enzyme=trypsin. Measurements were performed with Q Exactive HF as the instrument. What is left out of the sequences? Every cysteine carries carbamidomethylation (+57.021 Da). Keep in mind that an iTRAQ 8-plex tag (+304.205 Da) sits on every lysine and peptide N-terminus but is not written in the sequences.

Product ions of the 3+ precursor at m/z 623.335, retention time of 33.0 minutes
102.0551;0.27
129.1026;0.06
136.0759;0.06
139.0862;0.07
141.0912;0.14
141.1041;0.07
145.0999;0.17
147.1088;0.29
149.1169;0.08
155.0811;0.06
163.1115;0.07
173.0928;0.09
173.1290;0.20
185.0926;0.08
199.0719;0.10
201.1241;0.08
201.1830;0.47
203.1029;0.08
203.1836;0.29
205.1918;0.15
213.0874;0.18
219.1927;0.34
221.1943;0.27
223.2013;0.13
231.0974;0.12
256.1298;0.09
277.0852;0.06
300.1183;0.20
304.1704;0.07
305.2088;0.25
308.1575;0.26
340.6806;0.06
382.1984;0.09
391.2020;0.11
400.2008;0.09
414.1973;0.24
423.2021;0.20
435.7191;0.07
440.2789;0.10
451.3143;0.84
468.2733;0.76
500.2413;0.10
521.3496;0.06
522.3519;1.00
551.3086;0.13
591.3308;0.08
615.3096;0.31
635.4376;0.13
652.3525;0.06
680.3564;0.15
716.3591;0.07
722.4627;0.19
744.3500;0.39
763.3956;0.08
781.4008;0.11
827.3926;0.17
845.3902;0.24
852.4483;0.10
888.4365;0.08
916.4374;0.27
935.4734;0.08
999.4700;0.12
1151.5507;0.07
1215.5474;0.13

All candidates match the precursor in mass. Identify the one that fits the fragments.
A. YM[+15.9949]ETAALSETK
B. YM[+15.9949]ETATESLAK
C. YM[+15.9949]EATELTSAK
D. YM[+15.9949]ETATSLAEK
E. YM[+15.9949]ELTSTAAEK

YM[+15.9949]ETATESLAK (B). The number of matched b and y ions is 6 for A, 9 for B, 6 for C, 6 for D and 4 for E.

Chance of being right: 0.99
Assigned peaks: {"Imm-E": 102.0551, "Imm-Y": 136.0759, "int. TA-H2O": 155.0811, "int. TA": 173.0928, "int. SL-CO": 173.1290, "int. SL": 201.1241, "int. ET-CO": 203.1029, "int. ET-H2O": 213.0874, "int. ET": 231.0974, "int. M[+15.9949]E": 277.0852, "whole tag": 305.2088, "a1": 440.2789, "y1": 451.3143, "b1": 468.2733, "y2": 522.3519, "b2-CH4SO": 551.3086, "b2": 615.3096, "y3": 635.4376, "b3-CH4SO": 680.3564, "a3": 716.3591, "y4": 722.4627, "b3": 744.3500, "b4-CH4SO": 781.4008, "b4-H2O": 827.3926, "b4": 845.3902, "a5": 888.4365, "b5": 916.4374, "b6-H2O": 999.4700, "b8-H2O": 1215.5474}